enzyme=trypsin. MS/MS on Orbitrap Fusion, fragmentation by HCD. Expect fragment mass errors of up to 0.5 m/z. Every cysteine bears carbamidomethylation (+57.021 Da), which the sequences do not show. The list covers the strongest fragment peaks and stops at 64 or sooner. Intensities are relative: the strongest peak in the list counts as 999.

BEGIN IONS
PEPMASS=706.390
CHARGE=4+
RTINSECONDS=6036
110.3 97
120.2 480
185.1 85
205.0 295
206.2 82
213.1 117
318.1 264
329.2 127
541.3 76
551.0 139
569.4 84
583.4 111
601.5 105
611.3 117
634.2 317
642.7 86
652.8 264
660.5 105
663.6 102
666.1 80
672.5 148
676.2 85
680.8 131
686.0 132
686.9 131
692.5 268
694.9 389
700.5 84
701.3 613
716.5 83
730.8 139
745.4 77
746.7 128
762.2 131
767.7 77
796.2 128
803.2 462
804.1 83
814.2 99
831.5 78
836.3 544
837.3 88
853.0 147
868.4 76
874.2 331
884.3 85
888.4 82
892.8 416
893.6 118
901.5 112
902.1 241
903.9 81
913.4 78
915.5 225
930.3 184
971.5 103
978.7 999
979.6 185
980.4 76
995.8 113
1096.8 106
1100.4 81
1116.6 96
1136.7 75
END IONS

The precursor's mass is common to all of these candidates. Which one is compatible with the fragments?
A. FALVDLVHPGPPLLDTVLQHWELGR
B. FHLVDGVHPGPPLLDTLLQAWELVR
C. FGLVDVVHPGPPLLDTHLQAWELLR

Choice C, FGLVDVVHPGPPLLDTHLQAWELLR. Counting the matched b and y ions gives 7 for A, 4 for B and 19 for C.

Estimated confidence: 99%
Labelled peaks: {"y5": 716.5, "y7": 915.5, "y9^2": 583.4, "y10^2": 634.2, "y14^2": 853.0, "y15^2": 901.5, "y15^3": 601.5, "y16^2": 930.3, "y17^2": 978.7, "y19^2": 1096.8, "y21^3": 803.2, "y22^3": 836.3, "y24^3": 892.8, "b2": 205.0, "b3": 318.1, "imm(H)": 110.3, "imm(F)": 120.2}